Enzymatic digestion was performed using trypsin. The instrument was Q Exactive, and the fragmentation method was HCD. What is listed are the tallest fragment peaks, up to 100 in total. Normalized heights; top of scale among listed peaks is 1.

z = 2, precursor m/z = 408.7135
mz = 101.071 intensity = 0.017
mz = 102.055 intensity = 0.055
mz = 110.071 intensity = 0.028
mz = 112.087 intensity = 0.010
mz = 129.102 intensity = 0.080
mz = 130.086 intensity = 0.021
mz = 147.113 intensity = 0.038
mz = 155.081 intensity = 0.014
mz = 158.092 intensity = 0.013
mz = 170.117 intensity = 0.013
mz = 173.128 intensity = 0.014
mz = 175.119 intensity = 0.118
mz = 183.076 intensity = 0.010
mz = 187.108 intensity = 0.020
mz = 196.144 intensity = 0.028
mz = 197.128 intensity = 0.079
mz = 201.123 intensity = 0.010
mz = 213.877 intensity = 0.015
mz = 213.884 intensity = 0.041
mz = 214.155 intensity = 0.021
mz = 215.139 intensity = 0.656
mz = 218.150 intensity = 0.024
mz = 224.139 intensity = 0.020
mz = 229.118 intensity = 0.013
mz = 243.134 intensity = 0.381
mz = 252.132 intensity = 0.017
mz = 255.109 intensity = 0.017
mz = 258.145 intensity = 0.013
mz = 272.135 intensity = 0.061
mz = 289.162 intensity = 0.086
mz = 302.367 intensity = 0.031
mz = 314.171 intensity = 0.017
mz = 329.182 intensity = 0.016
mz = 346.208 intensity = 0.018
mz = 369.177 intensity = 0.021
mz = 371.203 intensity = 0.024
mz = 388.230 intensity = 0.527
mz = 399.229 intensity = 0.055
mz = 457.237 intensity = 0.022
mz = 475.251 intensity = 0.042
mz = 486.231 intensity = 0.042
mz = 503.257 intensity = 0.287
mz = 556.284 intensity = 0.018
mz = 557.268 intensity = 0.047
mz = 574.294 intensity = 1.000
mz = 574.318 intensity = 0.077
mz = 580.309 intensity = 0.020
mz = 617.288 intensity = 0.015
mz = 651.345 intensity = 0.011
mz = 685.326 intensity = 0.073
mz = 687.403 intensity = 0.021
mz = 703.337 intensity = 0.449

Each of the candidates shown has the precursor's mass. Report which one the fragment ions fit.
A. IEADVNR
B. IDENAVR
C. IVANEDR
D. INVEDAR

Candidate A. b and y ions that find a matching peak: 9 for A, 3 for B, 2 for C and 2 for D.

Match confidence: 99%
Interpreted peaks: 102.055 (imm. E) | 112.087 (imm. R-NH3) | 158.092 (y1-NH3+) | 175.119 (y1+) | 215.139 (a2+) | 243.134 (b2+) | 252.132 (y4++) | 272.135 (y2-NH3+) | 289.162 (y2+) | 314.171 (b3+) | 371.203 (y3-NH3+) | 388.230 (y3+) | 486.231 (y4-NH3+) | 503.257 (y4+) | 556.284 (y5-H2O+) | 557.268 (y5-NH3+) | 574.294 (y5+) | 685.326 (y6-H2O+) | 703.337 (y6+)